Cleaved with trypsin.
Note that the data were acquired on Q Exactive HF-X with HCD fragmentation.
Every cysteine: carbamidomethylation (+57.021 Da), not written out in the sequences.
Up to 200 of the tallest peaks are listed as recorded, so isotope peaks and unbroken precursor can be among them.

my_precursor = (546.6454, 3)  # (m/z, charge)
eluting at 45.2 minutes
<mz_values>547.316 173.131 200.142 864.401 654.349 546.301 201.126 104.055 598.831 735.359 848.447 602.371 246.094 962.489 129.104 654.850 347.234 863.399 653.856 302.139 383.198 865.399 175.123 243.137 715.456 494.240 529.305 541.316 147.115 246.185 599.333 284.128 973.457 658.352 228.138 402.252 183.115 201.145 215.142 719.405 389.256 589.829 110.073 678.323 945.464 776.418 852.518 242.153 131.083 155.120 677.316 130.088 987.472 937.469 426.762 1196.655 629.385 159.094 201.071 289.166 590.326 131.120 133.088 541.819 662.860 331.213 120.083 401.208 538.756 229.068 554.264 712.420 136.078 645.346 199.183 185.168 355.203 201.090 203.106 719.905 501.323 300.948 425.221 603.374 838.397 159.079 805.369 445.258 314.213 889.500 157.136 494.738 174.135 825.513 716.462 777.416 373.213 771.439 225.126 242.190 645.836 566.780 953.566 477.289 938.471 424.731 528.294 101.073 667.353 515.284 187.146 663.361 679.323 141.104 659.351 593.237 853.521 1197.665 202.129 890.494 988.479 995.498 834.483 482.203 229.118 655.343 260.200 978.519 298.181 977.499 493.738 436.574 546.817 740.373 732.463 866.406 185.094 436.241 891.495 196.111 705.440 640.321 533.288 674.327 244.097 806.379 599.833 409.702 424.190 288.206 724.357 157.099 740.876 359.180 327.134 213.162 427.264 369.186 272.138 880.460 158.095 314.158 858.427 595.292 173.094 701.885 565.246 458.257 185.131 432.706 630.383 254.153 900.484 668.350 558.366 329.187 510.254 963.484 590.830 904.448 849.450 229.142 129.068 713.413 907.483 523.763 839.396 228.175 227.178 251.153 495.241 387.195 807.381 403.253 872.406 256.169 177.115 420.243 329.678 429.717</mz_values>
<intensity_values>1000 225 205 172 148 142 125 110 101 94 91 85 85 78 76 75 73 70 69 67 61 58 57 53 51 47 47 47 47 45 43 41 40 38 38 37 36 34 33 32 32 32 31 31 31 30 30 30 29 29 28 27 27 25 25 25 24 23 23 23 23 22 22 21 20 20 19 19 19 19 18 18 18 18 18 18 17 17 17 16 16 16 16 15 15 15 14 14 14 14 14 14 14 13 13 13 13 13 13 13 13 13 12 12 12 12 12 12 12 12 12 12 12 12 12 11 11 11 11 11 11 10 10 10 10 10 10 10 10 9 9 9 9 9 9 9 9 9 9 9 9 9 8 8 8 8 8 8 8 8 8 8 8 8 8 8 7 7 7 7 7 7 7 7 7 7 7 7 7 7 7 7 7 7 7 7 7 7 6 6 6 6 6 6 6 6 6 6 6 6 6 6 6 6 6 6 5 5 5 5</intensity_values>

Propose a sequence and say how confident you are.
SLIQN(+0.98)GATHITVLNR
Estimated probability: 99%
Competing matches: none close

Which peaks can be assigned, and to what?
y1+ at 175.12, y2+ at 289.17, y3+ at 402.25, y4+ at 501.32, y5+ at 602.37, y6+ at 715.46, y7+ at 852.52, y7++ at 426.76, y8+ at 953.57, y8++ at 477.29, y10++ at 541.32, y11+ at 1196.66, y11++ at 598.83, y12++ at 662.86, y13++ at 719.41, b2+ at 201.13, b3+ at 314.21, y1-NH3+ at 158.10, y2-NH3+ at 272.14, y11-H2O++ at 589.83, y12-H2O++ at 653.86, y12-NH3++ at 654.35, b2-H2O+ at 183.12, b7-H2O+ at 667.35, a2+ at 173.13, int N(+0.98)GA at 244.10, immonium Q at 101.07, immonium H at 110.07, a2+ isotope at 174.14, b2+ isotope at 202.13, y3+ isotope at 403.25, y7++ isotope at 427.26, y10++ isotope at 541.82, y11-H2O++ isotope at 590.33, y11-H2O++ 2nd isotope at 590.83, y11++ isotope at 599.33, y11++ 2nd isotope at 599.83, y5+ isotope at 603.37, y12-NH3++ isotope at 654.85, y12++ isotope at 663.36, y6+ isotope at 716.46, y13++ isotope at 719.91, y7+ isotope at 853.52, y11+ isotope at 1197.67